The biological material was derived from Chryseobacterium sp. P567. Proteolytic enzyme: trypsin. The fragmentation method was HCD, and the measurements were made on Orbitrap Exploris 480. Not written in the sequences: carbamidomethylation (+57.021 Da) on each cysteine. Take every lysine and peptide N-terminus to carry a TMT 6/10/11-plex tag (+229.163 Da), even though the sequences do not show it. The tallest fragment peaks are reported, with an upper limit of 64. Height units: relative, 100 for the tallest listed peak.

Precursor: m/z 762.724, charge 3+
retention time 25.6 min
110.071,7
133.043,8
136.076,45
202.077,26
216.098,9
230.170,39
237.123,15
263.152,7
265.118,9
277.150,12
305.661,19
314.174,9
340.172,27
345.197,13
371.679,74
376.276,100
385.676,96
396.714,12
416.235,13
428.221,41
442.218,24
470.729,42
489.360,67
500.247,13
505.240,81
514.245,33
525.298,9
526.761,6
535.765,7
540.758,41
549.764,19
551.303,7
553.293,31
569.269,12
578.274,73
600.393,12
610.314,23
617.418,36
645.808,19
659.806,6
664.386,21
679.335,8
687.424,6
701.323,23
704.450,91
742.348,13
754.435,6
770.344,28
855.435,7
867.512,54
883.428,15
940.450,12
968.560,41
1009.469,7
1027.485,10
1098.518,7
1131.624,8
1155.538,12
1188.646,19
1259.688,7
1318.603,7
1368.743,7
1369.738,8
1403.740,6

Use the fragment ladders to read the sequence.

With m/z 762.724 and charge 3+, the precursor has a neutral mass of 2285.150 Da.

y fragments, read from the C-terminus, starting with one water and one proton (19.018):
y1 376.276: +357.258 = K(+229.16)
y2 489.360: +113.084 = L/I
y3 617.418: +128.058 = Q
y4 704.450: +87.032 = S
y5 867.512: +163.062 = Y
y6 968.560: +101.048 = T
y7 1131.624: +163.064 = Y
y8 1188.646: +57.022 = G
y9 1259.688: +71.042 = A
y11 1403.740: +144.052 = possibly G + S
From the last y ion to the intact peptide (MH+): 882.42 = a stretch that the mass alone does not identify

b-ion ladder, read starting at the N-terminus, from a single proton (1.007):
b1 345.197: +344.190 = D with the terminal +229.16
b2 416.235: +71.038 = A
b3 553.293: +137.058 = H
b4 610.314: +57.021 = G
b5 770.344: +160.030 = C(+57.02)
b6 883.428: +113.084 = L/I
b7 940.450: +57.022 = G
b8 1027.485: +87.035 = S
b9 1098.518: +71.033 = A
b10 1155.538: +57.020 = G
b11 1318.603: +163.065 = Y

So the match is DAHGCIGSAGYTYSQIK, and its mass works out to 2285.152 Da. The steps do not tell L from I, so the letters chosen there are not shown by the ladders.

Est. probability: 99%
Ion assignments: 110.071 immonium H | 133.043 immonium C(cam) | 136.076 immonium Y | 216.098 SQ internal | 230.170 cleaved tag | 237.123 YT-CO internal | 265.118 YT internal | 277.150 b3++ | 305.661 b4++ | 345.197 b1+ | 376.276 y1+ | 385.676 b5++ | 416.235 b2+ | 442.218 b6++ | 470.729 b7++ | 489.360 y2+ | 505.240 b8-H2O++ | 514.245 b8++ | 525.298 a3+ | 540.758 b9-H2O++ | 549.764 b9++ | 553.293 b3+ | 569.269 b10-H2O++ | 578.274 b10++ | 600.393 y3-NH3+ | 610.314 b4+ | 617.418 y3+ | 659.806 b11++ | 687.424 y4-NH3+ | 701.323 b12-H2O++ | 704.450 y4+ | 742.348 a5+ | 770.344 b5+ | 855.435 a6+ | 867.512 y5+ | 883.428 b6+ | 940.450 b7+ | 968.560 y6+ | 1009.469 b8-H2O+ | 1027.485 b8+ | 1098.518 b9+ | 1131.624 y7+ | 1155.538 b10+ | 1188.646 y8+ | 1259.688 y9+ | 1318.603 b11+ | 1403.740 y11+